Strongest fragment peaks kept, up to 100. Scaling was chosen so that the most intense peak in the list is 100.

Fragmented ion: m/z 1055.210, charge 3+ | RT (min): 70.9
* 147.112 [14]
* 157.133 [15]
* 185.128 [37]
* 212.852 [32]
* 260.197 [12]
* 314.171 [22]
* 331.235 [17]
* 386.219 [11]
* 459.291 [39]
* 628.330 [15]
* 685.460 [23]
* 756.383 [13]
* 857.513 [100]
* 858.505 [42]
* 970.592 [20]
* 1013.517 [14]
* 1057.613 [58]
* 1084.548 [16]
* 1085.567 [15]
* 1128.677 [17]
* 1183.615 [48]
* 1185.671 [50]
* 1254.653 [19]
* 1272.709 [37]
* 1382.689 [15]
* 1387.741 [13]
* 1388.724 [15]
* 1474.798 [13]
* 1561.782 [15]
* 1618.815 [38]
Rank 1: ALEIAEEKEAVAQYGSSDSGASLGDILGAALK
Probability correct: 99%
Cleavages seen: 23 of 31
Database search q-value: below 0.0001
Protein: 30S ribosomal protein S1 (rpsA, Q57FY6)
Location: 530-561
Measured neutral mass: 3162.608 Da
Explained peaks:
147.112 y1
157.133 a2
185.128 b2
260.197 y2
314.171 b3
331.235 y3
459.291 y5
685.460 y7
756.383 b7
857.513 y9
970.592 y10
1013.517 b9
1057.613 y11
1084.548 b10
1128.677 y12
1183.615 b11
1185.671 y13
1254.653 b12
1272.709 y14
1382.689 b13
1387.741 y15
1474.798 y16
1561.782 y17
1618.815 y18

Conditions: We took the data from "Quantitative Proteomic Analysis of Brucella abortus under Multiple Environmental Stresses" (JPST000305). Biological source: Brucella abortus. Recorded for this sample: strain: 104-M; material: cells. The digestion used trypsin. Acquisition instrument: Q Exactive.